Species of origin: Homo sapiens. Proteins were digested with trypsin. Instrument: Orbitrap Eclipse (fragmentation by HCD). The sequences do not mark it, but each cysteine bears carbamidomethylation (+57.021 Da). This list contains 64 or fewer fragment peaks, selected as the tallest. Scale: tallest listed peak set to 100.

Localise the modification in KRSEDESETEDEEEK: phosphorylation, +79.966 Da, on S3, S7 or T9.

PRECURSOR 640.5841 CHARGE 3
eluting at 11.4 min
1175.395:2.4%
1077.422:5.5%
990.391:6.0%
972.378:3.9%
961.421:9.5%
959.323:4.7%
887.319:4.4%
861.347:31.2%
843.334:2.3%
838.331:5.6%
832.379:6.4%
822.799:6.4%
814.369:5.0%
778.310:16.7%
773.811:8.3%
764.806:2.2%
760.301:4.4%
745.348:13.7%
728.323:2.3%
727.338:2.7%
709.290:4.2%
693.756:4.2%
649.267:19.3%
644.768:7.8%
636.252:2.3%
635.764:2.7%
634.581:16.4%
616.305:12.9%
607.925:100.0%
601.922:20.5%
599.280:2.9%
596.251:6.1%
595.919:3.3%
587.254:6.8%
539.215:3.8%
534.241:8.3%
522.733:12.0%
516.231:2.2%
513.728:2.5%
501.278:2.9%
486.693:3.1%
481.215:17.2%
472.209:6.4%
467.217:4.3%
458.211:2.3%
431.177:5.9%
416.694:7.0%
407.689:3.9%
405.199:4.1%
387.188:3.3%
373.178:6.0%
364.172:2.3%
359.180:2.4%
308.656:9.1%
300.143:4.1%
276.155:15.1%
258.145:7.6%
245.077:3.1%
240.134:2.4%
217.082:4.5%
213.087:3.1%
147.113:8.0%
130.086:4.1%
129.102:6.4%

Looking at b_7(2+) at 416.694, b_8(2+) at 481.215 and b_8 at 961.421, the match is with T9, not with S7. Looking at b_8(2+) at 481.215, b_5 at 616.305 and b_6 at 745.348, the match is with T9, not with S3. The modification is placed on T9, which gives KRSEDESET[Phospho]EDEEEK.

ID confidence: 0.99
Peak annotations: 129.10 = y_1-H2O; 130.09 = y_1-NH3; 147.11 = y_1; 217.08 = internal-SE; 245.08 = internal-ED; 258.15 = y_2-H2O; 276.16 = y_2; 300.14 = b_5-NH3(2+); 308.66 = b_5(2+); 364.17 = b_6-H2O(2+); 373.18 = b_6(2+); 387.19 = y_3-H2O; 405.20 = y_3; 407.69 = b_7-H2O(2+); 416.69 = b_7(2+); 431.18 = y_7-H3PO4(2+); 472.21 = b_8-H2O(2+); 481.22 = b_8(2+); 501.28 = b_4; 516.23 = y_4-H2O; 522.73 = b_9-H3PO4(2+); 534.24 = y_4; 539.22 = y_9-H3PO4(2+); 587.25 = b_10-H3PO4(2+); 599.28 = b_5-NH3; 607.93 = parent-H3PO4(3+); 616.31 = b_5; 634.58 = parent-H2O(3+); 644.77 = b_11-H3PO4(2+); 649.27 = y_5; 693.76 = b_11(2+); 709.29 = b_12-H3PO4(2+); 727.34 = b_6-H2O; 728.32 = b_6-NH3; 745.35 = b_6; 760.30 = y_6-H2O; 773.81 = b_13-H3PO4(2+); 778.31 = y_6; 814.37 = b_7-H2O; 822.80 = b_13(2+); 832.38 = b_7; 838.33 = b_14-H3PO4(2+); 861.35 = y_7-H3PO4; 887.32 = b_14(2+); 959.32 = y_7; 961.42 = b_8; 990.39 = y_8-H3PO4; 1077.42 = y_9-H3PO4; 1175.40 = y_9